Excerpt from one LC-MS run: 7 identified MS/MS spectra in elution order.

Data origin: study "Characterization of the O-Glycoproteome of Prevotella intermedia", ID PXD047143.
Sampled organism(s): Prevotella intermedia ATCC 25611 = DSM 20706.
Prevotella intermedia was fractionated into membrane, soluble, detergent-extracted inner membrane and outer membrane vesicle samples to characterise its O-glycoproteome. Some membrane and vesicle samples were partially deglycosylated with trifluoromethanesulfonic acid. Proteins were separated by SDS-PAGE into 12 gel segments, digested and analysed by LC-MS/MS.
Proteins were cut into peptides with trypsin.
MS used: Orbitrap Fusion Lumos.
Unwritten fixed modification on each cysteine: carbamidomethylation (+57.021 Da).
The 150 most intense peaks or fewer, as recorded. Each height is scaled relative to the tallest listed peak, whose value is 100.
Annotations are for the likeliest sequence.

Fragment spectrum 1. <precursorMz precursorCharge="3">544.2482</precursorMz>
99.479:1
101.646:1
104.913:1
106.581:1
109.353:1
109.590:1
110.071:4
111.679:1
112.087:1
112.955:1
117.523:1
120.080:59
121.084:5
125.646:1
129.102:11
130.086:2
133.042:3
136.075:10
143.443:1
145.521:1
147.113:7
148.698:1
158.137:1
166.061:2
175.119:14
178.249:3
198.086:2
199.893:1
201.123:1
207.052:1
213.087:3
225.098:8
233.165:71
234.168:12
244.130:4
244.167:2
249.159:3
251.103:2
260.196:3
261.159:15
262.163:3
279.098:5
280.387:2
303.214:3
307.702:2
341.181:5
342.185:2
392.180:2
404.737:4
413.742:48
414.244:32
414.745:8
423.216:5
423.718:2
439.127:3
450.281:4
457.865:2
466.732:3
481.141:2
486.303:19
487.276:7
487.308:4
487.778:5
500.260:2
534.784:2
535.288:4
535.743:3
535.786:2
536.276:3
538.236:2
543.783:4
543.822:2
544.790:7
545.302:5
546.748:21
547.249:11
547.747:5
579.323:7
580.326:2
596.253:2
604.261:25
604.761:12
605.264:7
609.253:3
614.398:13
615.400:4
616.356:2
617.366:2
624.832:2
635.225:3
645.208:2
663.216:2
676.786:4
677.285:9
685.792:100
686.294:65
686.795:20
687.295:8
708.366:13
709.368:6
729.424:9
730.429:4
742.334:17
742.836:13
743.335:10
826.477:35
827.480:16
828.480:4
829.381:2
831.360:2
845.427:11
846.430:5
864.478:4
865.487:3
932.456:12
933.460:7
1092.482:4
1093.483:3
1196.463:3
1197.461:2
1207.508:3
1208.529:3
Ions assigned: Imm-H at 110.071, Imm-R-NH3 at 112.087, Imm-F at 120.080, Imm-F iso1 at 121.084, Imm-C(cam) at 133.042, Imm-Y at 136.075, y1 at 175.119, internal SH at 225.098, a2 at 233.165, a2 iso1 at 234.168, internal YD-CO at 251.103, b2 at 261.159, b2 iso1 at 262.163, internal YD at 279.098, y2 at 303.214, internal LYD at 392.180, y6(2+) at 423.216, y6(2+) iso1 at 423.718, internal YDC at 439.127, y3 at 450.281, y7(2+) at 466.732, y8(2+) at 546.748, y8(2+) iso1 at 547.249, y8(2+) iso2 at 547.747, y4 at 579.323, y4 iso1 at 580.326, y9(2+) at 604.261, y9(2+) iso1 at 604.761, y9(2+) iso2 at 605.264, y10-H2O(2+) at 676.786, y10-NH3(2+) at 677.285, y10(2+) at 685.792, y10(2+) iso1 at 686.294, y10(2+) iso2 at 686.795, y10(2+) iso3 at 687.295, y5 at 708.366, y5 iso1 at 709.368, y11(2+) at 742.334, y11(2+) iso1 at 742.836, y11(2+) iso2 at 743.335, y6 at 845.427, y6 iso1 at 846.430, y7 at 932.456, y7 iso1 at 933.460, y8 at 1092.482, y8 iso1 at 1093.483, y9 at 1207.508
Interpretation: FLYDCSHEEFKR
Conf.: 0.99
Next best: -
Formula: C73H103N19O22S; Theoretical neutral mass: 1629.7246 Da; Error: -1.1 ppm; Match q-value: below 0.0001; Stretches of unproven order: none

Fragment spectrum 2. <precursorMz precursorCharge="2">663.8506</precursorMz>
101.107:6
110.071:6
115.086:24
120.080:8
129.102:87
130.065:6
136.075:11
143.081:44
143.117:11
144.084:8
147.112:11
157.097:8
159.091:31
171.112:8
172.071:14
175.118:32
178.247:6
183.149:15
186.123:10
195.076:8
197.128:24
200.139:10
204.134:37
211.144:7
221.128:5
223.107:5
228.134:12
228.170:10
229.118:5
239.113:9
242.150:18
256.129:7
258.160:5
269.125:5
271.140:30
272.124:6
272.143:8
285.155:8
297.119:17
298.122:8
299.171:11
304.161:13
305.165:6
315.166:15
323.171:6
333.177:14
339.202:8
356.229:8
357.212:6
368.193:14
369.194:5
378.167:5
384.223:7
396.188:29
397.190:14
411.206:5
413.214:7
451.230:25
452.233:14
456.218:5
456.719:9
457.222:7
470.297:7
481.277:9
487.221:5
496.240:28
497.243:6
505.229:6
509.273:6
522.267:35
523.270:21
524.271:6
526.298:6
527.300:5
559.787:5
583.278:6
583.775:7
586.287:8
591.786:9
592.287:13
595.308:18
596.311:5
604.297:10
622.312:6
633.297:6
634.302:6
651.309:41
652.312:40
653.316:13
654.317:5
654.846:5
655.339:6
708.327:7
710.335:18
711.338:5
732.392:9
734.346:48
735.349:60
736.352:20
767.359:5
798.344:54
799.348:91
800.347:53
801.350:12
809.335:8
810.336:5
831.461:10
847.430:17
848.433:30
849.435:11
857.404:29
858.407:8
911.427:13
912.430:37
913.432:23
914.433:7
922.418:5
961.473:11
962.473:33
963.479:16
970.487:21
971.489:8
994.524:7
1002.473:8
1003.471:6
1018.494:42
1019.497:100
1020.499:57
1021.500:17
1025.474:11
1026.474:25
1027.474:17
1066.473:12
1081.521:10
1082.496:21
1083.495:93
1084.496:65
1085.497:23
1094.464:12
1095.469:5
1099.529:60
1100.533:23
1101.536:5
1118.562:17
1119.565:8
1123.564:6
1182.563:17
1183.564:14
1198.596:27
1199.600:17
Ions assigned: a1 at 101.107, Imm-F at 120.080, y1-H2O at 129.102, Imm-Y at 136.075, y1 at 147.112, y2-H2O at 186.123, y2 at 204.134, b2-NH3 at 211.144, b2 at 228.170, y3-H2O at 315.166, y3 at 333.177, b3-H2O at 339.202, b3 at 357.212, internal DVY at 378.167, b4 at 470.297, y4 at 496.240, y4 iso1 at 497.243, internal ELFD at 505.229, y5 at 595.308, y5 iso1 at 596.311, p-H2O(2+) at 654.846, p-NH3(2+) at 655.339, y6 at 710.335, y6 iso1 at 711.338, b6 at 732.392, b7 at 831.461, y7 at 857.404, y7 iso1 at 858.407, y8 at 970.487, y8 iso1 at 971.489, b8 at 994.524, y9-H2O at 1081.521, y9-NH3 at 1082.496, y9 at 1099.529, y9 iso1 at 1100.533, y9 iso2 at 1101.536, b9 at 1123.564, y10 at 1198.596, y10 iso1 at 1199.600
Interpretation: KVELFDVYEGK
Conf.: 0.99
Next best: -
Formula: C62H95N13O19; Theoretical neutral mass: 1325.6867 Da; Error: -0.1 ppm; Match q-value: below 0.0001; Protein's organism: Prevotella intermedia; Stretches of unproven order: none
Another precursor seems to contribute: AAVGNIM(+15.99)EAFER, 2+, precursor 662.32. Ions: b2 at 143.081, y1 at 175.118, b3 at 242.150, b4 at 299.171, y2 at 304.161, b5 at 413.214, y3 at 451.230, y4 at 522.267, b6 at 526.298, y5 at 651.309, y6 at 798.344, y7 at 911.427, y8 at 1025.474

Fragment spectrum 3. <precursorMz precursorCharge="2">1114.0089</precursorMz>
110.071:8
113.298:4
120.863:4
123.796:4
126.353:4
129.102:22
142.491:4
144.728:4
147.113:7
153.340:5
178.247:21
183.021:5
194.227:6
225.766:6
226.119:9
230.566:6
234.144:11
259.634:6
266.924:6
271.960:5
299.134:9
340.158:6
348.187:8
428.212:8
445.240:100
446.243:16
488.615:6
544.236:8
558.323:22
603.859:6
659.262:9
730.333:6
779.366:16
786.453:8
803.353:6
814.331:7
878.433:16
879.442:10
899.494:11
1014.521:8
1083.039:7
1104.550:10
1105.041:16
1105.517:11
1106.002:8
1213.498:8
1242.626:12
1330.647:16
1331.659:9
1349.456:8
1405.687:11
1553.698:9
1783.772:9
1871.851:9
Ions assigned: y1-H2O at 129.102, y1 at 147.113, y2 at 234.144, internal PNS at 299.134, b3-H2O at 340.158, y3 at 348.187, y4-NH3 at 428.212, y4 at 445.240, y4 iso1 at 446.243, b5 at 544.236, y5 at 558.323, b6 at 659.262, y9 at 899.494, y10 at 1014.521, b10 at 1213.498, y12 at 1242.626, y13 at 1405.687
Interpretation: NDKGEDYYLDDNGGILPNSK
Conf.: 0.99
Next best: -
Formula: C95H143N25O37; Theoretical neutral mass: 2226.0077 Da; Error: -2.0 ppm; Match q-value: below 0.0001; Stretches of unproven order: N1-E5, L9-D10, N12-I15

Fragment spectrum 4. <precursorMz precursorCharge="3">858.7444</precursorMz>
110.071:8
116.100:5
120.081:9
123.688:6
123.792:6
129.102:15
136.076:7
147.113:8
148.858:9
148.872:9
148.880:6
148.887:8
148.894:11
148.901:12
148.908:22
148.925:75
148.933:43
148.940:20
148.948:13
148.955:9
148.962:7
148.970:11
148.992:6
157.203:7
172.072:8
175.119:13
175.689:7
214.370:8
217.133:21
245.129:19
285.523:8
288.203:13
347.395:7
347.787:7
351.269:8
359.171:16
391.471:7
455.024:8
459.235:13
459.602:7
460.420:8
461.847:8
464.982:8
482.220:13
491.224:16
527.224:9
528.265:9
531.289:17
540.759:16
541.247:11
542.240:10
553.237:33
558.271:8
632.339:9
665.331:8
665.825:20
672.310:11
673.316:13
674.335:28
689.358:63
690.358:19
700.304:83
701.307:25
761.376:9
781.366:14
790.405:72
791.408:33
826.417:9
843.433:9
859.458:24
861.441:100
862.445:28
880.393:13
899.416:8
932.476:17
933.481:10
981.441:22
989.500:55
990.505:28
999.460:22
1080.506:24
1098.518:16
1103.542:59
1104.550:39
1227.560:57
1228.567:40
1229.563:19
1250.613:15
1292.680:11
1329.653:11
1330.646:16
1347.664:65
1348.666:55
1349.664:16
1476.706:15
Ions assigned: Imm-H at 110.071, Imm-F at 120.081, internal NG at 172.072, y1 at 175.119, internal FP-CO at 217.133, internal FP at 245.129, y2 at 288.203, internal NFP at 359.171, b9-H2O(2+) at 491.224, internal PTTVE at 528.265, y5 at 531.289, b10-H2O(2+) at 540.759, b10-NH3(2+) at 541.247, b5 at 553.237, y6 at 632.339, y14-H2O(2+) at 665.331, y14-NH3(2+) at 665.825, a6 at 672.310, y14(2+) at 674.335, y7 at 689.358, y7 iso1 at 690.358, b6 at 700.304, b6 iso1 at 701.307, y8 at 790.405, y8 iso1 at 791.408, y9-H2O at 843.433, y9 at 861.441, y9 iso1 at 862.445, b8-H2O at 880.393, y10 at 932.476, y10 iso1 at 933.481, b9-H2O at 981.441, y11 at 989.500, y11 iso1 at 990.505, b9 at 999.460, b10-H2O at 1080.506, b10 at 1098.518, y12 at 1103.542, y12 iso1 at 1104.550, b11 at 1227.560, b11 iso1 at 1228.567, b11 iso2 at 1229.563, y13 at 1250.613, y14-H2O at 1329.653, y14-NH3 at 1330.646, y14 at 1347.664, y14 iso1 at 1348.666, y14 iso2 at 1349.664, y15 at 1476.706
Interpretation: AETHNFPTTVEPFNGAATGTGGEIR
Conf.: 0.99
Next best: -
Formula: C111H168N32O39; Theoretical neutral mass: 2573.2146 Da; Error: -1.3 ppm; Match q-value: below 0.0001; Protein's organism: Prevotella intermedia; Stretches of unproven order: A1-N5, P7-T9, G21-E23

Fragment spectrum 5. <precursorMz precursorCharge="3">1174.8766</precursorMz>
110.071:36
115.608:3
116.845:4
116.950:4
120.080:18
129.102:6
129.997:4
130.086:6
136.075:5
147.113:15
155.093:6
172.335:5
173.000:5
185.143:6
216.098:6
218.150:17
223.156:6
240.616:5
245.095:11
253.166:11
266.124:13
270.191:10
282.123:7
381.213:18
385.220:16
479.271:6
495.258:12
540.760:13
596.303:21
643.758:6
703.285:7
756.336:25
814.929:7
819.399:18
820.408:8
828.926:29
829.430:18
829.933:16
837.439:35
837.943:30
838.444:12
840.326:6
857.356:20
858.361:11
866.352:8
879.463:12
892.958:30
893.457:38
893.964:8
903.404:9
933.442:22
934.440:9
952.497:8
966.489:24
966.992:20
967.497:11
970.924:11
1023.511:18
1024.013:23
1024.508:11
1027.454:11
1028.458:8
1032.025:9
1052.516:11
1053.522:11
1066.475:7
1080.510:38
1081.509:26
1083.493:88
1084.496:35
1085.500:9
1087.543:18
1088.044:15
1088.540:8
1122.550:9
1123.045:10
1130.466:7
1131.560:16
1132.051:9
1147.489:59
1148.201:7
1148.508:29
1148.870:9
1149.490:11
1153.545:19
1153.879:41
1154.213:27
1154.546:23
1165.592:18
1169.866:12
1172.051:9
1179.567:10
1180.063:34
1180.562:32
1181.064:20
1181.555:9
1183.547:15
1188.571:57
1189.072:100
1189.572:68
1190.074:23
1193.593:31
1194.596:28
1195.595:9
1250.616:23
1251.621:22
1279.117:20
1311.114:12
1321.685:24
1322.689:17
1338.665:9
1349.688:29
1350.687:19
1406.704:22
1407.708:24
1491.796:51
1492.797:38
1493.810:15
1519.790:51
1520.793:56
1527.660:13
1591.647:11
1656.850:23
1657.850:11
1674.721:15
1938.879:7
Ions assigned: Imm-H at 110.071, Imm-F at 120.080, y1-H2O at 129.102, y1-NH3 at 130.086, Imm-Y at 136.075, y1 at 147.113, internal QS at 216.098, y2 at 218.150, internal PM(+15.99) at 245.095, b2-NH3 at 253.166, internal HQ at 266.124, b2 at 270.191, y3 at 381.213, b3 at 385.220, y4 at 495.258, b9(2+) at 540.760, y5 at 596.303, y6 at 756.336, b7 at 819.399, b7 iso1 at 820.408, b15(2+) at 828.926, b15(2+) iso1 at 829.430, b15(2+) iso2 at 829.933, b16(2+) at 892.958, b16(2+) iso1 at 893.457, b16(2+) iso2 at 893.964, y7 at 903.404, b8 at 933.442, b8 iso1 at 934.440, b17(2+) at 966.489, b17(2+) iso1 at 966.992, b17(2+) iso2 at 967.497, b18(2+) at 1023.511, b18(2+) iso1 at 1024.013, b18(2+) iso2 at 1024.508, a9 at 1052.516, a9 iso1 at 1053.522, b9 at 1080.510, b9 iso1 at 1081.509, y9-CH4SO at 1083.493, y9-CH4SO iso1 at 1084.496, y9-CH4SO iso2 at 1085.500, b19(2+) at 1087.543, b19(2+) iso1 at 1088.044, b19(2+) iso2 at 1088.540, b20-NH3(2+) at 1122.550, b20-NH3(2+) iso1 at 1123.045, y9-NH3 at 1130.466, y9 at 1147.489, p-CH4SO(3+) at 1153.545, p-CH4SO(3+) iso1 at 1153.879, p-CH4SO(3+) iso2 at 1154.213, p-CH4SO(3+) iso3 at 1154.546, a10 at 1165.592, b21-H2O(2+) at 1179.567, b21-NH3(2+) at 1180.063, b21-NH3(2+) iso1 at 1180.562, b21-NH3(2+) iso2 at 1181.064, b21(2+) at 1188.571, b21(2+) iso1 at 1189.072, b21(2+) iso2 at 1189.572, b21(2+) iso3 at 1190.074, b10 at 1193.593, b10 iso1 at 1194.596, b10 iso2 at 1195.595, b11 at 1250.616, b11 iso1 at 1251.621, a12 at 1321.685, a12 iso1 at 1322.689, b12 at 1349.688, b12 iso1 at 1350.687, b13 at 1406.704, b13 iso1 at 1407.708, a14 at 1491.796, a14 iso1 at 1492.797, a14 iso2 at 1493.810, b14 at 1519.790, b14 iso1 at 1520.793, y13-CH4SO at 1527.660, y13 at 1591.647, b15 at 1656.850, b15 iso1 at 1657.850, y14-CH4SO at 1674.721
Interpretation: LRDTFGENFIGVGIHQFNQSDPM(+15.99)FCTNYAK
Conf.: 0.99
Next best: -
Formula: C156H228N42O48S2; Theoretical neutral mass: 3521.6133 Da; Error: -1.5 ppm; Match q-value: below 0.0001; Stretches of unproven order: L1-R2, T4-E7, S20-D21, P22-M23

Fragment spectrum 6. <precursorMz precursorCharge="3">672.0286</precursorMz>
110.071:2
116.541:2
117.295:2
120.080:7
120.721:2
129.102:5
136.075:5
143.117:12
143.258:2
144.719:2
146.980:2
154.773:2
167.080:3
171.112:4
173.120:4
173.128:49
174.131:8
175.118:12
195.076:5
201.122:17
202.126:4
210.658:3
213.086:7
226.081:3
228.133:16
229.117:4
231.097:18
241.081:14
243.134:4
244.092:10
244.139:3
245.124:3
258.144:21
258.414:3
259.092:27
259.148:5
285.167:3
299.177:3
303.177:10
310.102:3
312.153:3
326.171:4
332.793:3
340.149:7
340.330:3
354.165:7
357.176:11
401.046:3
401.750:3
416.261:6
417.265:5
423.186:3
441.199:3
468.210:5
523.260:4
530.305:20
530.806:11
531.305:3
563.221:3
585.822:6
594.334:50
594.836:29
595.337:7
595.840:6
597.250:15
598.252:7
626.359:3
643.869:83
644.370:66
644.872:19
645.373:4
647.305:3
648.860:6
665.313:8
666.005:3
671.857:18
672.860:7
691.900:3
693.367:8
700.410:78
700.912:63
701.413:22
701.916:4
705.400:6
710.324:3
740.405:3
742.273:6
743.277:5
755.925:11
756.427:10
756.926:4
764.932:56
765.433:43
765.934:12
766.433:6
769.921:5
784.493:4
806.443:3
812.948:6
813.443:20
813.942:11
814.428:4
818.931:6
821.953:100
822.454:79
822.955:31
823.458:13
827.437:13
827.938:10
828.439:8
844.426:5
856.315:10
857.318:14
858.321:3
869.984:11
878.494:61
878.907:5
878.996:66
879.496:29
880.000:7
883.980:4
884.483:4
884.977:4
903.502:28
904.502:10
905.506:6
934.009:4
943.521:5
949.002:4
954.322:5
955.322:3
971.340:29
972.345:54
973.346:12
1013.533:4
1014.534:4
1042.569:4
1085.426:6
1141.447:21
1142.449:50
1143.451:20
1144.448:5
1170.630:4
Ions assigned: Imm-F at 120.080, internal LG-CO at 143.117, internal LG at 171.112, y1 at 175.118, internal NE-H2O at 226.081, internal LN at 228.133, a2 at 231.097, b2-H2O at 241.081, internal EL at 243.134, internal NE at 244.092, y2-H2O at 244.139, y2-NH3 at 245.124, b2 at 259.092, internal QR at 285.167, b3-H2O at 354.165, internal ELN at 357.176, b4-H2O at 468.210, y4 at 523.260, y9(2+) at 530.305, y9(2+) iso1 at 530.806, y9(2+) iso2 at 531.305, y10-NH3(2+) at 585.822, y10(2+) at 594.334, y10(2+) iso1 at 594.836, y10(2+) iso2 at 595.337, y10(2+) iso3 at 595.840, b5-H2O at 597.250, b5-H2O iso1 at 598.252, y11(2+) at 643.869, y11(2+) iso1 at 644.370, y11(2+) iso2 at 644.872, y11(2+) iso3 at 645.373, y12-NH3(2+) at 691.900, y6 at 693.367, y12(2+) at 700.410, y12(2+) iso1 at 700.912, y12(2+) iso2 at 701.413, y12(2+) iso3 at 701.916, y13-H2O(2+) at 755.925, y13-H2O(2+) iso1 at 756.427, y13-H2O(2+) iso2 at 756.926, y13(2+) at 764.932, y13(2+) iso1 at 765.433, y13(2+) iso2 at 765.934, y13(2+) iso3 at 766.433, y7 at 806.443, y14-H2O(2+) at 812.948, y14-NH3(2+) at 813.443, y14-NH3(2+) iso1 at 813.942, y14(2+) at 821.953, y14(2+) iso1 at 822.454, y14(2+) iso2 at 822.955, y14(2+) iso3 at 823.458, y15-NH3(2+) at 869.984, y15(2+) at 878.494, y15(2+) iso1 at 878.996, y15(2+) iso2 at 879.496, y15(2+) iso3 at 880.000, y8 at 903.502, y8 iso1 at 904.502, y8 iso2 at 905.506, y16-H2O(2+) at 934.009, y9-NH3 at 1042.569, y10-NH3 at 1170.630
Interpretation: EELNELVQRPLGLNFSR
Conf.: 0.99
Next best: -
Formula: C88H144N26O28; Theoretical neutral mass: 2013.0643 Da; Error: -0.2 ppm; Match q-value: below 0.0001; Stretches of unproven order: G12-L13, N14-S16

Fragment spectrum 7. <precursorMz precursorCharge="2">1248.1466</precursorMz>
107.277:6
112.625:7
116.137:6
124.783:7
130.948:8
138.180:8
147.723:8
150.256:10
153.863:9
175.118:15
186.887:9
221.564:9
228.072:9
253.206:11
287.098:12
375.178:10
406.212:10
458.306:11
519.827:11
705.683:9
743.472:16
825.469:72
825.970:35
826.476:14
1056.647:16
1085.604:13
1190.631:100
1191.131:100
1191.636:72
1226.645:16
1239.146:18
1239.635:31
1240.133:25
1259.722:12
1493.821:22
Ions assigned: y1 at 175.118, b3 at 287.098, y4 at 458.306, y7 at 743.472, y15(2+) at 825.469, y15(2+) iso1 at 825.970, y15(2+) iso2 at 826.476, y10 at 1056.647, y22(2+) at 1190.631, y22(2+) iso1 at 1191.131, y22(2+) iso2 at 1191.636, p-H2O(2+) at 1239.146, p-NH3(2+) at 1239.635, p-NH3(2+) iso1 at 1240.133, y14 at 1493.821
Interpretation: DGNFPTVDRPNPEIAEALTLGLR
Conf.: 0.90
Next best: -
Formula: C109H175N31O36; Theoretical neutral mass: 2494.2816 Da; Error: -1.2 ppm; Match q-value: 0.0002; Stretches of unproven order: G2-N3, F4-D8, P10-E13, I14-E16, A17-T19, L20-L22